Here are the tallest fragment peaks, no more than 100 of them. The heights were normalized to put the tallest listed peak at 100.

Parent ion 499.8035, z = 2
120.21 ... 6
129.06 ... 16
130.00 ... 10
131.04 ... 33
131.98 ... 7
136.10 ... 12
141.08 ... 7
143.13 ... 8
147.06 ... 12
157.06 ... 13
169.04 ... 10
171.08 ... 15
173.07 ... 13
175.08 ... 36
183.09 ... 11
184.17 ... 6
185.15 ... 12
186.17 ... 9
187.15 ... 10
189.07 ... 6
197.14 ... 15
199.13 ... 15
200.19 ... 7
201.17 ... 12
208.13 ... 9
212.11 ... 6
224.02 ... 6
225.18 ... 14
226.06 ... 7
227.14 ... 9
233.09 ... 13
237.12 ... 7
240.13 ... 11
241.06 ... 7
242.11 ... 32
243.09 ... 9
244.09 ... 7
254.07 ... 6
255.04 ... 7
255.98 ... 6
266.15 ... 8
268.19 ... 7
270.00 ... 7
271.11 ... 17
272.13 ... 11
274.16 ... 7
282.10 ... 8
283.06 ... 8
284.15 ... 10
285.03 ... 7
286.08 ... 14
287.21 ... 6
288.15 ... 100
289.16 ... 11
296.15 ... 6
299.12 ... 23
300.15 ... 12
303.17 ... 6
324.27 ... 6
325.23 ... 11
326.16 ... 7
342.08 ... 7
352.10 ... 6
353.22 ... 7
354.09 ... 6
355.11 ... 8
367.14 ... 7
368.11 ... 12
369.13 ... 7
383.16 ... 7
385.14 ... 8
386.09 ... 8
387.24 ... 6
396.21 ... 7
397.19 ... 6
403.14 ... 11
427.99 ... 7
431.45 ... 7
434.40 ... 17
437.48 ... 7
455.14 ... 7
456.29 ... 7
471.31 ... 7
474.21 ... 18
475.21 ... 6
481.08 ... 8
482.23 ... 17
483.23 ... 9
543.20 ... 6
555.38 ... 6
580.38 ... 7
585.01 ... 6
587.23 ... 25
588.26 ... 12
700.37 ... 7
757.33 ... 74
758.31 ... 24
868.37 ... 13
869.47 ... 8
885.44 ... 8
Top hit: QK[Acetyl]ILADIR - 0.65 or [Acetyl]-QKILADIR - 0.30
Source protein: Protein FAM161A (Fam161a, Q6AY14)
Location: 399-406
Species: Rattus norvegicus
Neutral mass: 997.592 Da
Peak assignments, taking the likeliest candidate: {"y1": 175.08, "y2": 288.15, "y3": 403.14, "y4": 474.21, "y5": 587.23, "y6": 700.37, "b2": 299.12, "y1-18": 157.06, "y3-18": 385.14, "b2-17": 282.10, "a2 or y2-17": 271.11, "y4 iso1": 475.21, "y5 iso1": 588.26}

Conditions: The biological material was derived from Rattus norvegicus. Recorded for this sample: strain: Sprague Dawley; material: ventral tegmental area tissue; extract: RIPA lysate, SDS-PAGE in-gel trypsin digest. The measurements were made on Orbitrap Fusion Lumos. Expect fragment mass errors of up to 0.5 m/z.